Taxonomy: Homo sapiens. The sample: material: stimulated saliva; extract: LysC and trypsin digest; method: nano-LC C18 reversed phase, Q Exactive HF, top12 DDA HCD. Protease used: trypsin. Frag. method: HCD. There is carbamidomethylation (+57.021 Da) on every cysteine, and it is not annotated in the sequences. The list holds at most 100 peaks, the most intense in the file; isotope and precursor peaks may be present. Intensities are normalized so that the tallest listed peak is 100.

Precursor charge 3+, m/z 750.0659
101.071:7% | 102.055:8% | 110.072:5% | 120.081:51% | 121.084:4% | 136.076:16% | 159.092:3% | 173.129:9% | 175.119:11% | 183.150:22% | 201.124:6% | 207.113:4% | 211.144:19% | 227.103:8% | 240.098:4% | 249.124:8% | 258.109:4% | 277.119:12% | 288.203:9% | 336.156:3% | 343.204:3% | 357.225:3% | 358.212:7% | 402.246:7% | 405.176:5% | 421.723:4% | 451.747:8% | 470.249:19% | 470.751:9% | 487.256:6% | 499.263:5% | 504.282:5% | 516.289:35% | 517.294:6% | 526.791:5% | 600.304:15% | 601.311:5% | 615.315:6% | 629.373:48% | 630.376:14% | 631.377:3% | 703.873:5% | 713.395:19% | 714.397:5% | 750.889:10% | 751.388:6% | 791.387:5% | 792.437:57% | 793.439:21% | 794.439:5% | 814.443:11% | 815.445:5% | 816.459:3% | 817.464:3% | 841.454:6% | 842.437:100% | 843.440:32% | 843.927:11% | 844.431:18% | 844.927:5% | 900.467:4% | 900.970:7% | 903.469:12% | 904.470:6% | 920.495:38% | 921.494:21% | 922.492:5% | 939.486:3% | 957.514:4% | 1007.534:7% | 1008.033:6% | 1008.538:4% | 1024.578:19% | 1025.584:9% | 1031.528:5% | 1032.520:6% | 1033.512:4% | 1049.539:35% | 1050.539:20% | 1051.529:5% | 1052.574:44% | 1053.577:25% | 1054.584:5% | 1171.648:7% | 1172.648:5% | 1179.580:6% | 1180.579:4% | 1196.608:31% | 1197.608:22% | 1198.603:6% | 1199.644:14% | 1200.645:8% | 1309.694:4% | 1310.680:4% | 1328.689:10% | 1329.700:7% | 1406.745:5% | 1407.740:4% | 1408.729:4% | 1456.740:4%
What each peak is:
y1 175.119
y2 288.203
y3 402.246
y4 516.289
y5 629.373
y6 792.437
y7 920.495
y8 1049.539
y9 1196.608
y10 1309.694
y11 1406.745
y11^2+ 703.873
b2 201.124
b3 357.225
b6 713.395
b7 842.437
b7^2+ 421.723
b8 939.486
b8^2+ 470.249
b9 1052.574
b9^2+ 526.791
b10 1199.644
b11 1328.689
b12 1456.740
y4-NH3 499.263
y7-NH3 903.469
y8-H2O 1031.528
y8-NH3 1032.520
y9-NH3 1179.580
b11-H2O 1310.680
a2 173.129
a7 814.443
a9 1024.578
a10 1171.648
PL-CO internal 183.150
PL internal 211.144
EP internal 227.103
EQ-H2O internal 240.098
FE-CO internal 249.124
EQ internal 258.109
FE internal 277.119
PLF internal 358.212
FEQ internal 405.176
EPLF internal 487.256
PLFEQ internal 615.315
imm. Q 101.071
imm. E 102.055
imm. F 120.081
imm. Y 136.076
imm. F isotope 121.084
b8^2+ isotope 470.751
y4 isotope 517.294
y5 isotope 630.376
y5 2nd isotope 631.377
b6 isotope 714.397
y6 isotope 793.439
y6 2nd isotope 794.439
a7 isotope 815.445
b7 isotope 843.440
y7-NH3 isotope 904.470
y7 isotope 921.494
y7 2nd isotope 922.492
a9 isotope 1025.584
y8 isotope 1050.539
b9 isotope 1053.577
b9 2nd isotope 1054.584
a10 isotope 1172.648
y9-NH3 isotope 1180.579
y9 isotope 1197.608
y9 2nd isotope 1198.603
b10 isotope 1200.645
b11 isotope 1329.700
y11 isotope 1407.740
Best candidate: TVRQN(deam)LEPLFEQYINNLR, 70%; TVRQ(deam)NLEPLFEQYINNLR, 25%
The doubt is over which residue is modified.